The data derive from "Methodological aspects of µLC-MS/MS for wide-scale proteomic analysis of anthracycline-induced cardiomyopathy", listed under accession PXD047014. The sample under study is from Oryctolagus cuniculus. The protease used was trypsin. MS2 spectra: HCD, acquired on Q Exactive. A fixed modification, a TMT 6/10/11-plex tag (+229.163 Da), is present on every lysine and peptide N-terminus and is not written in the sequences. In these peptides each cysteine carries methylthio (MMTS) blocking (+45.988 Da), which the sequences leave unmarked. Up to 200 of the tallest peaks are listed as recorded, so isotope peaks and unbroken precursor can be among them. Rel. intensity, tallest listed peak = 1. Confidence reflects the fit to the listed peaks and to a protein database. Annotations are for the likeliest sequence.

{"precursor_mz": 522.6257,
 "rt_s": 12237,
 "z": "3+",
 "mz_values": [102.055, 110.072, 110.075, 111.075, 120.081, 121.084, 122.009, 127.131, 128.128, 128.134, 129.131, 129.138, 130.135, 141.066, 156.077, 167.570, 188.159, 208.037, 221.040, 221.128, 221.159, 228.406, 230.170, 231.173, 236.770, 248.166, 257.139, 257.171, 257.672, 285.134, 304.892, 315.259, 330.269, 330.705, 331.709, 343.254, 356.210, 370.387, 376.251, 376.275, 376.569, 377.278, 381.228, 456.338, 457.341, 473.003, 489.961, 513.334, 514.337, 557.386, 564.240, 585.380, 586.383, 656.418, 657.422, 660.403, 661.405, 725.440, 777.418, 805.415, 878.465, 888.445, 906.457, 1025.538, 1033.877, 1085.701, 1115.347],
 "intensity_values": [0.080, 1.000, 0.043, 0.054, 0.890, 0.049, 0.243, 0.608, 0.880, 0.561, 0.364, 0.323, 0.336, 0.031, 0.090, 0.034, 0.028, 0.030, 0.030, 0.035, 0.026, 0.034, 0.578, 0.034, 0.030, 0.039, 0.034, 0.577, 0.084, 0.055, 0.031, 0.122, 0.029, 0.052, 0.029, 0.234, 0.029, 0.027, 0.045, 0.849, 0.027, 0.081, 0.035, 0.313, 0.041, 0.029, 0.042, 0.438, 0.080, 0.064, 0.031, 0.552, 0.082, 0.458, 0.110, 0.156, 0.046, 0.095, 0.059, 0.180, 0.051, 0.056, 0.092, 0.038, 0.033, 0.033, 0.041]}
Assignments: y1 +K 376.275; y2 +H 513.334; y2²⁺ 257.171; y3 +F 660.403; y3²⁺ 330.705; y4²⁺ +T 381.228; b1 +L 343.254; b2 +L 456.338; b3 +E 585.380; b4 +A 656.418; b5 +C 805.415; b6 +T 906.457; b6-H2O 888.445; a1 315.259; a3 557.386; a5 777.418; a6 878.465; int(AC) 221.040; int(FH-CO) 257.139; int(FH) 285.134; imm. E 102.055; imm. H 110.072; imm. F 120.081; tag ion 230.170; reporter ion 127.131; reporter ion 128.128; reporter ion 128.134; reporter ion 129.131; reporter ion 129.138; reporter ion 130.135; imm. H iso1 111.075; imm. F iso1 121.084; tag ion iso1 231.173; y2²⁺ iso1 257.672; y1 iso1 377.278; b2 iso1 457.341; y2 iso1 514.337; b3 iso1 586.383; b4 iso1 657.422; y3 iso1 661.405
Sequence: LLEACTFHK, 0.99
Modifications: only the fixed ones
Theoretical neutral mass: 1564.8511 Da
Measured neutral mass: 1564.855 Da
Residues the ladder does not order: none